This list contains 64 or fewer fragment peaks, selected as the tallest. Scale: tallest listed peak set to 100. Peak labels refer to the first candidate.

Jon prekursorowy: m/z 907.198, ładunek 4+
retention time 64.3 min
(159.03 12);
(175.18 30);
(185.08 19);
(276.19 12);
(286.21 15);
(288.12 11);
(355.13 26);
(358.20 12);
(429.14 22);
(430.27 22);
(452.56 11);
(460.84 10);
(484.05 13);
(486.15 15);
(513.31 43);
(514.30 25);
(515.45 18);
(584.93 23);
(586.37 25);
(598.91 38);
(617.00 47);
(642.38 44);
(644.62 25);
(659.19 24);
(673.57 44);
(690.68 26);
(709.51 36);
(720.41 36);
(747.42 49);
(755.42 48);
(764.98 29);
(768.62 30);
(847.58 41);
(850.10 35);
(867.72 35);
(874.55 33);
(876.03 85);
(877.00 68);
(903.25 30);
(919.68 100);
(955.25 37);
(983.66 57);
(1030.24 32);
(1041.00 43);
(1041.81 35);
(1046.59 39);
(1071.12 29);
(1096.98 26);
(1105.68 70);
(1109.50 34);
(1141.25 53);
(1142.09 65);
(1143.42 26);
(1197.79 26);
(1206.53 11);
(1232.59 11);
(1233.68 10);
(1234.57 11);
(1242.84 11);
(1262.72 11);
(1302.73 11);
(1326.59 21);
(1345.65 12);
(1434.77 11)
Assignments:
ion	m/z
y1+	175.18
y2+	288.12
y4+	513.31
y5+	642.38
y6+	755.42
y12+	1434.77
y13++	768.62
y15++	847.58
y16++	876.03
y17++	919.68
y18++	955.25
y19++	983.66
y20++	1041.00
y21++	1105.68
y22++	1141.25
y23++	1197.79
y31+++	1142.09
b6+	747.42
b10+	1232.59
b10++	617.00
b11+	1345.65
b11++	673.57
b30+++	1071.12
b2-H2O+	185.08
b3-H2O+	286.21
a3+	276.19
immonium W	159.03
Candidates, best first:
  TTTWTRPIM(ox)QLAEDGASGSATNSNNHLIEPQIR (near certain, 99%)
Molecular formula: C152H245N47O54S; Monoisotopic mass: 3624.7591 Da; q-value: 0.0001; Protein: E3 ubiquitin-protein ligase NEDD4-like (NEDD4L, Q96PU5); Protein positions: 410-442; Observed mass: 3624.763 Da; Order not fixed by the main ion series: T3-R6, P7-Q10, S19-A20, N22-L27

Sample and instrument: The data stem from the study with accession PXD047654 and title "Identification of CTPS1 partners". Source species: Homo sapiens. Sample conditions: strain: HEK293T; material: cells; extract: GFP-Trap immunoprecipitate, on-bead tryptic digest. Protease for the digest: trypsin. Recorded with HCD fragmentation (instrument: Orbitrap Fusion). Fragment masses are of low resolution, good to about 0.5 m/z.